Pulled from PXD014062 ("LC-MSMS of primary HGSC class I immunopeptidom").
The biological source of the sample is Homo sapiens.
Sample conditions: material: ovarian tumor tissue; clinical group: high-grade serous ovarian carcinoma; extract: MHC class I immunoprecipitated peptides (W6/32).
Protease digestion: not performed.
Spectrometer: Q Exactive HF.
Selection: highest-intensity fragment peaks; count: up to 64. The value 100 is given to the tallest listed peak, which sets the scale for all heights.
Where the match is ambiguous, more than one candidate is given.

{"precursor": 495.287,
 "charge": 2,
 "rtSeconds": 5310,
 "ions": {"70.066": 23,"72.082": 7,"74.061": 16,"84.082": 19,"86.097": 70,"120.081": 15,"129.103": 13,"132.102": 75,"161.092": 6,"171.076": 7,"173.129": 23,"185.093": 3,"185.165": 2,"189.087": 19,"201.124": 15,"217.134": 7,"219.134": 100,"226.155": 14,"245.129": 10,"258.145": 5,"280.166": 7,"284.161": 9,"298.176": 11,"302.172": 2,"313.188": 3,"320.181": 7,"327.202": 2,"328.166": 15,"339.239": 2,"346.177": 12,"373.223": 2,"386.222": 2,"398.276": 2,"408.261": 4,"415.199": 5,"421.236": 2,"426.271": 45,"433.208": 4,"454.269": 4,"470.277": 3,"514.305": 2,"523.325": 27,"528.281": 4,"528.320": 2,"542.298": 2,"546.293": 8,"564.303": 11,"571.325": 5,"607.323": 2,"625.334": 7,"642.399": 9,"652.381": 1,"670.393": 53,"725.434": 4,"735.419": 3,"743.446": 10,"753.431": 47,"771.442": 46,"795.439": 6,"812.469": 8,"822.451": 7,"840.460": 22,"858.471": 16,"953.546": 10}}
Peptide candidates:
#1 KPSLPFTSL 99%
PTMs: none | Chemical formula: C47H76N10O13 | Bonds covered: 7 of 8 | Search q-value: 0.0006 | From protein: Cytokine receptor common subunit gamma (IL2RG, P31785) | Neutral mass: 988.559 Da | Order not fixed by the main ion series: K1-P2
Peaks accounted for: 70.07 = imm P | 74.06 = imm T | 84.08 = imm K-NH3 | 86.10 = imm L/I | 120.08 = imm F | 132.10 = y1 | 161.09 = TS-CO internal | 171.08 = TS-H2O internal | 185.09 = PS internal | 189.09 = TS internal | 201.12 = y2-H2O | 217.13 = PF-CO internal | 219.13 = y2 | 226.16 = b2 | 245.13 = PF internal | 280.17 = PSL-H2O internal | 298.18 = PSL internal | 302.17 = y3-H2O | 313.19 = b3 | 320.18 = y3 | 328.17 = PFT-H2O internal | 346.18 = PFT internal | 386.22 = b7^2 | 398.28 = a4 | 408.26 = b4-H2O | 426.27 = b4 | 433.21 = PFTS internal | 523.33 = b5 | 542.30 = PSLPF internal | 546.29 = y5-H2O | 564.30 = y5 | 642.40 = a6 | 652.38 = b6-H2O | 670.39 = b6 | 743.45 = a7 | 753.43 = b7-H2O | 771.44 = b7 | 840.46 = b8-H2O | 858.47 = b8